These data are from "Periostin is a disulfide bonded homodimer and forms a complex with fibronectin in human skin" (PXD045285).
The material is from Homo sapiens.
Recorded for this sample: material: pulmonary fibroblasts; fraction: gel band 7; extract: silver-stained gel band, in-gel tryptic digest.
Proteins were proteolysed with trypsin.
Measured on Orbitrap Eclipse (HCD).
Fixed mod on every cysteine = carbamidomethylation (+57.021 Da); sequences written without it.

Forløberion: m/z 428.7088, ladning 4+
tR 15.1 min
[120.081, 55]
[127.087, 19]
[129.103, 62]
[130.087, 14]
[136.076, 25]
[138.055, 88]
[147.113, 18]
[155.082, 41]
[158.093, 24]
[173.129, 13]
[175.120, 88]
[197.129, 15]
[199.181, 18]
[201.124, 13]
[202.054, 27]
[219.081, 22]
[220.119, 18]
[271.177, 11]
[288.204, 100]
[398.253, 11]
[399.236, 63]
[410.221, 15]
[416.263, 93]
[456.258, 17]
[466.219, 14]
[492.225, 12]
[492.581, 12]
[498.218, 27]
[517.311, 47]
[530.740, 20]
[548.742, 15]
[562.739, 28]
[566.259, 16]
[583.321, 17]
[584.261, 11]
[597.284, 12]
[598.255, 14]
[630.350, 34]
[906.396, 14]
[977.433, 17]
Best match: AM(ox)DDKRFDEATQLR, 99%
PTMs: oxidation on M2
Elemental formula: C70H114N22O26S
Calculated monoisotopic mass: 1710.7995 Da
Matched intensity: 53%
Cleavages seen: 7 of 13
Source protein: ATP-dependent 6-phosphofructokinase, liver type (PFKL, P17858)
Measured neutral mass: 1710.806 Da
Residues whose order the peaks leave open: A1-M2, D3-D8
Explained peaks: {"120.081": "Imm-F", "155.082": "b2-CH4SO", "158.093": "y1-NH3", "175.120": "y1", "219.081": "b2", "271.177": "y2-NH3", "288.204": "y2", "398.253": "y3-H2O", "399.236": "y3-NH3", "416.263": "y3", "498.218": "b8^2", "517.311": "y4", "562.739": "b9^2", "598.255": "b10^2"}